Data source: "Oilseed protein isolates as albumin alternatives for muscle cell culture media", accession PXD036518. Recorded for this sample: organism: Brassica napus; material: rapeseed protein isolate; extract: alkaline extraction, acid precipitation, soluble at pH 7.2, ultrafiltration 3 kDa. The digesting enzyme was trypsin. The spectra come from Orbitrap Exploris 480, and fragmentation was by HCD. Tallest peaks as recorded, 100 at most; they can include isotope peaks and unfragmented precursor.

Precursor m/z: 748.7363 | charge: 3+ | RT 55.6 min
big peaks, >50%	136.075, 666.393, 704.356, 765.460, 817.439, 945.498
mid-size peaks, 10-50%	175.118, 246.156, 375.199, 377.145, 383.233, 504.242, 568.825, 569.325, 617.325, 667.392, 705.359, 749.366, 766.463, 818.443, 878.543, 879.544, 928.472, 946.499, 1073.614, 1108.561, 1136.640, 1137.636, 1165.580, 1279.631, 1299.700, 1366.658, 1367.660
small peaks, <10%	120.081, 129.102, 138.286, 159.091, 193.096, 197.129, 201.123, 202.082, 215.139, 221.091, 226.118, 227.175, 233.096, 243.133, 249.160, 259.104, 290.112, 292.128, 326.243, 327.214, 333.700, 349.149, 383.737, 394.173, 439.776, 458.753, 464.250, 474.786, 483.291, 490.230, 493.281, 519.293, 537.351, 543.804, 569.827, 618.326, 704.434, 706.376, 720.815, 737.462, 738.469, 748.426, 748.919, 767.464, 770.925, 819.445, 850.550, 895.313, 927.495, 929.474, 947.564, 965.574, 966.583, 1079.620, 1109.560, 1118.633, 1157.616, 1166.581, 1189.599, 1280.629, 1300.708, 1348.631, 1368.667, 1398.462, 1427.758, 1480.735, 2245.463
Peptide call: RGLPLEVISNGYQISLEEAR, probability 99%
Modifications: none
Calculated monoisotopic mass: 2243.1910 Da
Precursor mass error: -1.7 ppm
Identified fragments: 136.075: immonium Y | 175.118: y1 | 193.096: internal GY-CO | 201.123: internal IS | 202.082: internal SN | 215.139: internal LE-CO | 221.091: internal GY | 243.133: internal LE | 246.156: y2 | 259.104: internal SNG | 292.128: internal YQ | 327.214: b3 | 333.700: b6++ | 349.149: internal GYQ | 375.199: y3 | 383.233: b7++ | 383.737: b7++ M+1 | 439.776: b8++ | 464.250: y8-H2O++ | 483.291: b9++ | 504.242: y4 | 537.351: b5 | 568.825: b11++ | 569.325: b11++ M+1 | 569.827: b11++ M+2 | 617.325: y5 | 618.326: y5 M+1 | 666.393: b6 | 667.392: b6 M+1 | 704.356: y6 | 705.359: y6 M+1 | 737.462: a7 | 738.469: a7 M+1 | 765.460: b7 | 766.463: b7 M+1 | 767.464: b7 M+2 | 770.925: b14++ | 817.439: y7 | 818.443: y7 M+1 | 819.445: y7 M+2 | 850.550: a8 | 878.543: b8 | 879.544: b8 M+1 | 927.495: y8-H2O | 928.472: y8-NH3 | 929.474: y8-NH3 M+1 | 945.498: y8 | 946.499: y8 M+1 | 947.564: b9-H2O | 965.574: b9 | 966.583: b9 M+1 | 1079.620: b10 | 1108.561: y9 | 1109.560: y9 M+1 | 1118.633: b11-H2O | 1136.640: b11 | 1137.636: b11 M+1 | 1165.580: y10 | 1166.581: y10 M+1 | 1279.631: y11 | 1280.629: y11 M+1 | 1299.700: b12 | 1300.708: b12 M+1 | 1366.658: y12 | 1367.660: y12 M+1 | 1368.667: y12 M+2 | 1427.758: b13